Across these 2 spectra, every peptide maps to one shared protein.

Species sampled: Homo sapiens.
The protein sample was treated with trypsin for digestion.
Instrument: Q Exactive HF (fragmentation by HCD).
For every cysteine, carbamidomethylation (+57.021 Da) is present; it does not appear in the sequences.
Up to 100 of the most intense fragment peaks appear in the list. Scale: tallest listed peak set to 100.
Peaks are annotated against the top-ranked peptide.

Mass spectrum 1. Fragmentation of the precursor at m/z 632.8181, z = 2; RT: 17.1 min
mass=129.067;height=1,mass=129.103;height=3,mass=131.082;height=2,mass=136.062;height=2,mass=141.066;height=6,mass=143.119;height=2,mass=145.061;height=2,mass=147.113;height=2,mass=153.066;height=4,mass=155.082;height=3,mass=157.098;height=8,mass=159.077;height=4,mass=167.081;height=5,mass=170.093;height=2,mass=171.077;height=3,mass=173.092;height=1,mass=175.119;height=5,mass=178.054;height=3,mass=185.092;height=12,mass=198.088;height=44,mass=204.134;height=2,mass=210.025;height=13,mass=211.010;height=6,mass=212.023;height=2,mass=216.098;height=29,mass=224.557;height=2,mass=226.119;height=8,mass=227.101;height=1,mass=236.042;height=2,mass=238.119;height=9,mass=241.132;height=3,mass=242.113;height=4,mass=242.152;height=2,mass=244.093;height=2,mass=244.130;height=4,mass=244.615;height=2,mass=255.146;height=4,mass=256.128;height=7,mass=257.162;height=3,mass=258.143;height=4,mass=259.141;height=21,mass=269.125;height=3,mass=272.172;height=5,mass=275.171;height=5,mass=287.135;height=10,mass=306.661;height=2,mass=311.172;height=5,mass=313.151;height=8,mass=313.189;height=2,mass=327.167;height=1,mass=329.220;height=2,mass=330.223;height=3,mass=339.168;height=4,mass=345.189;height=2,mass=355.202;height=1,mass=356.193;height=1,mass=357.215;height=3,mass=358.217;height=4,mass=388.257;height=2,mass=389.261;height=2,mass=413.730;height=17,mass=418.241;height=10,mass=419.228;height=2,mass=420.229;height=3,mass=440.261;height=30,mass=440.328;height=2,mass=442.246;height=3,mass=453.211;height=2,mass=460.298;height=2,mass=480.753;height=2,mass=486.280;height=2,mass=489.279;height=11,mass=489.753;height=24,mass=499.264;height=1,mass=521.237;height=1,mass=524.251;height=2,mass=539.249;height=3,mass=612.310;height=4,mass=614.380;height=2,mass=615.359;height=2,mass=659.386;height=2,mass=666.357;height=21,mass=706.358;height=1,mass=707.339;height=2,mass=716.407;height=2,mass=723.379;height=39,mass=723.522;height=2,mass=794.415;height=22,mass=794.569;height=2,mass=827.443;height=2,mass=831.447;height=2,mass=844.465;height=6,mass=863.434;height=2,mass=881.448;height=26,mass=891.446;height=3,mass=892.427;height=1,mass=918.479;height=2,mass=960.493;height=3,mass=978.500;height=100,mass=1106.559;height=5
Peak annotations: 129.067 -> int. GA, 131.082 -> a2, 141.066 -> b2-H2O, 145.061 -> int. SG, 155.082 -> int. GP, 157.098 -> int. PS-CO, 159.077 -> b2, 167.081 -> int. PS-H2O, 175.119 -> y1, 185.092 -> int. PS, 198.088 -> b3-H2O, 216.098 -> b3, 226.119 -> int. GAP, 227.101 -> int. PE, 238.119 -> int. APS-H2O, 255.146 -> y2-NH3, 256.128 -> int. APS, 259.141 -> a4, 269.125 -> b4-H2O, 272.172 -> y2, 287.135 -> b4, 313.151 -> int. SGAP, 327.167 -> int. APSA, 440.261 -> y4, 453.211 -> b6-H2O, 480.753 -> y10-H2O++, 489.753 -> y10++, 524.251 -> b7-H2O, 539.249 -> int. PSAGPE, 666.357 -> y6, 706.358 -> y7-NH3, 723.379 -> y7, 794.415 -> y8, 863.434 -> y9-H2O, 881.448 -> y9, 960.493 -> y10-H2O, 978.500 -> y10, 1106.559 -> y12
Top hit: ASGAPSAGPEPAPR [secure, 99%]

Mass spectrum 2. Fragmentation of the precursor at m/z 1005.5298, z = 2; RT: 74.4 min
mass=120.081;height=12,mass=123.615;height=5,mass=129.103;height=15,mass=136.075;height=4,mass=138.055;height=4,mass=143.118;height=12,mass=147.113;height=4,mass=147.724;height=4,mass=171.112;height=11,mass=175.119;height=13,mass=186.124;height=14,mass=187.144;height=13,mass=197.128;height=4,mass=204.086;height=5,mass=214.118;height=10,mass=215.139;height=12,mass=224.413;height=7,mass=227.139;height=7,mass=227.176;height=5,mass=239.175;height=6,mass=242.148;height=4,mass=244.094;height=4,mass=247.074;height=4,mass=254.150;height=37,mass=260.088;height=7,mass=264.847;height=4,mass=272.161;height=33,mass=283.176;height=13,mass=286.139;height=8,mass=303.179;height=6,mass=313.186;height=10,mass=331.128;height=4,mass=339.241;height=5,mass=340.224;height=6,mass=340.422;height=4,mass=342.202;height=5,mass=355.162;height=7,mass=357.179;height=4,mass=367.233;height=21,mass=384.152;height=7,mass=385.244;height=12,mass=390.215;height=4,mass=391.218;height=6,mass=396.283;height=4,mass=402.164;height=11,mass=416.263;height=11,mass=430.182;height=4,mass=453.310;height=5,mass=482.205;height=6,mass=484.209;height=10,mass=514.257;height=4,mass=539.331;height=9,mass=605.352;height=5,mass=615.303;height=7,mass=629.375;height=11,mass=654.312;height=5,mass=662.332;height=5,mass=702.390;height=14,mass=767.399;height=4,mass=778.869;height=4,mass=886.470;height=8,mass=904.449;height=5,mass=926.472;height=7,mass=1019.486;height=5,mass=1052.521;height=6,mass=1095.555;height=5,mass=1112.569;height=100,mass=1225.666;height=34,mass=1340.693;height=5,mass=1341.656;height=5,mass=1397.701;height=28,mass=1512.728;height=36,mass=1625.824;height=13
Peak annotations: 143.118 -> a2, 171.112 -> b2, 175.119 -> y1, 186.124 -> int. NV-CO, 187.144 -> int. LT-CO, 197.128 -> int. LT-H2O, 214.118 -> int. NV, 215.139 -> int. LT, 227.176 -> int. LL, 242.148 -> int. LQ, 244.094 -> int. EN, 254.150 -> b3-H2O, 272.161 -> b3, 286.139 -> int. LDG, 303.179 -> y2, 342.202 -> int. LLD, 355.162 -> int. PEQ, 367.233 -> b4-H2O, 385.244 -> b4, 416.263 -> y3, 629.375 -> y5, 662.332 -> y11-NH3++, 767.399 -> b8-H2O, 886.470 -> y7, 1095.555 -> y9-NH3, 1112.569 -> y9, 1225.666 -> y10, 1340.693 -> y11, 1397.701 -> y12, 1512.728 -> y13, 1625.824 -> y14
Top hit: GLTLLDGDLPEQENVLQR [secure, 99%]

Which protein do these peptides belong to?
Perilipin-1 (PLIN1, O60240).

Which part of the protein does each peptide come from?
GLTLLDGDLPEQENVLQR (6-23), ASGAPSAGPEPAPR (435-448).

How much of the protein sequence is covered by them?
Residues covered: 32; residues in the protein: 522; coverage: 6%.